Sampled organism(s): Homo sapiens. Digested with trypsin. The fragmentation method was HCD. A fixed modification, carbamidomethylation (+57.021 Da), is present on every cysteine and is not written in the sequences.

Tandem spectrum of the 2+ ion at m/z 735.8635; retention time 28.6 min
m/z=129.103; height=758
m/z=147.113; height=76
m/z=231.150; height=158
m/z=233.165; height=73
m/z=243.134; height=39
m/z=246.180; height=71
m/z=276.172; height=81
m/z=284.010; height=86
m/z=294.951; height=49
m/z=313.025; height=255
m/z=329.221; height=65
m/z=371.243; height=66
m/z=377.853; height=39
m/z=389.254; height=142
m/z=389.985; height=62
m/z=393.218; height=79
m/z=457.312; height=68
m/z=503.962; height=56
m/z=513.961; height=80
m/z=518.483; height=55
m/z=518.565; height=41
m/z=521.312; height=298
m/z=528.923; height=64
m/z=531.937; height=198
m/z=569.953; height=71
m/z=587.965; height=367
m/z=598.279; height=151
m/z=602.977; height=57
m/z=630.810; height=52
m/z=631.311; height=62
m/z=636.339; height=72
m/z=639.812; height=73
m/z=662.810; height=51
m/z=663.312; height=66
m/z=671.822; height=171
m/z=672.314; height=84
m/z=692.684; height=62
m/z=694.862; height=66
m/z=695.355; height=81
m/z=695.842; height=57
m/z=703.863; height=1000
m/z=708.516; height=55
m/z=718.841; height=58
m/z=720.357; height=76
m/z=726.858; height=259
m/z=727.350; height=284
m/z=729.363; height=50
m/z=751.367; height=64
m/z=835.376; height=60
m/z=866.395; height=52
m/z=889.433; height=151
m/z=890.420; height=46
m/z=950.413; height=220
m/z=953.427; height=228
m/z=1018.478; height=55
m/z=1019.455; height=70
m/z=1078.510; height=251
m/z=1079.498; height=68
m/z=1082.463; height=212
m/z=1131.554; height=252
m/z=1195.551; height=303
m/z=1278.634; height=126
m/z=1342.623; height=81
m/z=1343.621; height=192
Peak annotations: 147.113 -> y1 +K; 246.180 -> y2 +V; 393.218 -> y3 +M(ox); 521.312 -> y4 +K; 636.339 -> y5 +D; 751.367 -> y6 +D; 866.395 -> y7 +D; 953.427 -> y8 +S; 1082.463 -> y9 +E; 1195.551 -> y10 +L; 598.279 -> y10^2+; 1342.623 -> y11 +F; 671.822 -> y11^2+; 276.172 -> b2 +KF; 389.254 -> b3 +L; 720.357 -> b6 +ESD; 835.376 -> b7 +D; 950.413 -> b8 +D; 1078.510 -> b9 +K; 662.810 -> b11^2+ +M(ox)V; 129.103 -> y1-H2O; 329.221 -> y3-CH4SO; 457.312 -> y4-CH4SO; 889.433 -> y8-CH4SO; 1018.478 -> y9-CH4SO; 1131.554 -> y10-CH4SO; 639.812 -> y11-CH4SO^2+; 371.243 -> b3-H2O; 703.863 -> p-CH4SO^2+; 726.858 -> p-H2O^2+; 727.350 -> p-NH3^2+; 663.312 -> b11^2+ iso1
Interpretation: KFLESDDDKM(ox)VK (almost certain)
PTMs: oxidation on M10
Theoretical neutral mass: 1469.7072 Da
Explained intensity: 67%
Bond coverage: 11 of 11
Taxon: Homo sapiens